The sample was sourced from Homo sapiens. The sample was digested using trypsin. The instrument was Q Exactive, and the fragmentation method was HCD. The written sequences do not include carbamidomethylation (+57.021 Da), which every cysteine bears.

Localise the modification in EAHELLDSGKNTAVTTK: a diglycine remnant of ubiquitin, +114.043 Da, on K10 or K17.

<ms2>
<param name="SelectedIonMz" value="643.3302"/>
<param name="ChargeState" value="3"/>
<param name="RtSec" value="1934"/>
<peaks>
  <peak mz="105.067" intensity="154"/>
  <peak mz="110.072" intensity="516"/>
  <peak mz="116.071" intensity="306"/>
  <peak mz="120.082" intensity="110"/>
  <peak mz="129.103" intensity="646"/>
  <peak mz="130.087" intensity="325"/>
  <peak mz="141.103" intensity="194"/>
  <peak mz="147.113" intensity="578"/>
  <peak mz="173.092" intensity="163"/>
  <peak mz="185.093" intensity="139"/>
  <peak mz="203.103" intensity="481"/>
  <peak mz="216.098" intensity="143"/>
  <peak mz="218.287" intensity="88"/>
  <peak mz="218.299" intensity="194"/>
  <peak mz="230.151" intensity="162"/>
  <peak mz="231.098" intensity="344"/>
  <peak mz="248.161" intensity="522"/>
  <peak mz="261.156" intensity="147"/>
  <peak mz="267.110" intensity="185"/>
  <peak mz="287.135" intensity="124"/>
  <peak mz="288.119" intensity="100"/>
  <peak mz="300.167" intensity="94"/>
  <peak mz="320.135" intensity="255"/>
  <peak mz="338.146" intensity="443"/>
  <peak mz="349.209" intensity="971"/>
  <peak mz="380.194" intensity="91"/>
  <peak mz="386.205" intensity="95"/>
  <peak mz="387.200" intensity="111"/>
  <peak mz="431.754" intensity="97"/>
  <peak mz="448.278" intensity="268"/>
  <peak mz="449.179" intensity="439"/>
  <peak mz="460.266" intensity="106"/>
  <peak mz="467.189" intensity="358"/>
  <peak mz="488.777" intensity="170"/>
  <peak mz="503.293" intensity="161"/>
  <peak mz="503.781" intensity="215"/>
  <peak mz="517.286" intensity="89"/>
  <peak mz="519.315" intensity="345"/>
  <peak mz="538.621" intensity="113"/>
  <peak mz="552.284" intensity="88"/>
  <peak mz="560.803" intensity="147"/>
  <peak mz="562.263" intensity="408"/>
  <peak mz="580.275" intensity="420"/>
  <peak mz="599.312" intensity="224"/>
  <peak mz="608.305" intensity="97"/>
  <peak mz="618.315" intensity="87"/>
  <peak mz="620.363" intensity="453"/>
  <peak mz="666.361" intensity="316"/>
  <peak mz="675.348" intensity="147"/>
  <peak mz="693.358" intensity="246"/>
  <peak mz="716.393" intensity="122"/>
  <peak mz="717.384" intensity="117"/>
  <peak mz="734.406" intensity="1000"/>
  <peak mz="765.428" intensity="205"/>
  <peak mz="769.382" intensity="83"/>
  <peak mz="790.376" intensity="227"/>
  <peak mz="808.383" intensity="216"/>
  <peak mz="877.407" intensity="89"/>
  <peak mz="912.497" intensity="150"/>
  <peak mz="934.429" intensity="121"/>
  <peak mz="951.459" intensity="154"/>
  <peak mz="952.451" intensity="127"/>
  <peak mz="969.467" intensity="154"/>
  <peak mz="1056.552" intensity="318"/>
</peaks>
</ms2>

Looking at y1 at 147.113, y2 at 248.161 and y3 at 349.209, the match is with K10, not with K17. The modification is assigned to K10: EAHELLDSGK[GG]NTAVTTK.

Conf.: confident
Fragment assignments: {"y1": 147.113, "y2": 248.161, "y3": 349.209, "y4": 448.278, "y5": 519.315, "y6": 620.363, "y7": 734.406, "y8(2+)": 488.777, "y9(2+)": 517.286, "y10(2+)": 560.803, "y11(2+)": 618.315, "b3": 338.146, "b4": 467.189, "b5": 580.275, "b6": 693.358, "b7": 808.383, "y1-H2O": 129.103, "y1-NH3": 130.087, "y2-H2O": 230.151, "y2-NH3(2+)": 116.071, "y7-H2O": 716.393, "y7-NH3": 717.384, "y10-NH3(2+)": 552.284, "b3-H2O": 320.135, "b4-H2O": 449.179, "b5-H2O": 562.263, "b6-H2O": 675.348, "b8-H2O": 877.407, "b9-H2O": 934.429, "a2": 173.092, "int. TT-H2O": 185.093, "int. TT": 203.103, "int. NT": 216.098, "int. HE": 267.110, "int. NTA": 287.135, "int. GK[GG]": 300.167, "int. HEL": 380.194, "int. NTAV": 386.205, "int. SGK[GG]": 387.200, "Imm-H": 110.072}